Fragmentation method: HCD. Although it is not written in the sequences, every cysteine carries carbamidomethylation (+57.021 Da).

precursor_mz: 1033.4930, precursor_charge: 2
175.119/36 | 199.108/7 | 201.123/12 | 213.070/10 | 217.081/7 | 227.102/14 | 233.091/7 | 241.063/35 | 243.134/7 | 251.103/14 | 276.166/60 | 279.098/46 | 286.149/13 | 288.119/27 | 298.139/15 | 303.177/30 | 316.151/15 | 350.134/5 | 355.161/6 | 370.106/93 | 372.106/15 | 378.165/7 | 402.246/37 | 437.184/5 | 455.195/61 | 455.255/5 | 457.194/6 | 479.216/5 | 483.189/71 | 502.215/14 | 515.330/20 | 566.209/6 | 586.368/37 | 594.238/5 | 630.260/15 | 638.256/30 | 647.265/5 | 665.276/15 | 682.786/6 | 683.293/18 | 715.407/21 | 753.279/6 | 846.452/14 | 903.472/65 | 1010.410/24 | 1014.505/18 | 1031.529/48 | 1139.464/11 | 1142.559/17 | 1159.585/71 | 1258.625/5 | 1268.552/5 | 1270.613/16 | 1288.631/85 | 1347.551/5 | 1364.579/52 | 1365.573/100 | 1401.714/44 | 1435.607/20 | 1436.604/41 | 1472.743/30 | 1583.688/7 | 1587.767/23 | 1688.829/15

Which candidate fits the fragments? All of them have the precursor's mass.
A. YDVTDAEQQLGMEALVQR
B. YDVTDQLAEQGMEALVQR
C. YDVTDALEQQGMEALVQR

Answer: C (YDVTDALEQQGMEALVQR).

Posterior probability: 99%
Matched peaks: 1288.631: y11, 1159.585: y10, 903.472: y8, 1031.529: y9, 279.098: b2, 1401.714: y12, 402.246: y3, 586.368: y5, 175.119: y1, 303.177: y2, 1472.743: y13, 288.119: int(TDA), 1587.767: y14, 715.407: y6, 515.330: y4, 1014.505: y9-17, 1142.559: y10-17, 1270.613: y11-18, 316.151: int(DVT), 665.276: b6, 298.139: int(DVT-18), 1688.829: y15, 251.103: a2, 846.452: y7, 286.149: y2-17, 201.123: int(VT), 378.165: b3, 243.134: int(LE), 217.081: int(TD), 647.265: b6-18, 594.238: b5, 479.216: b4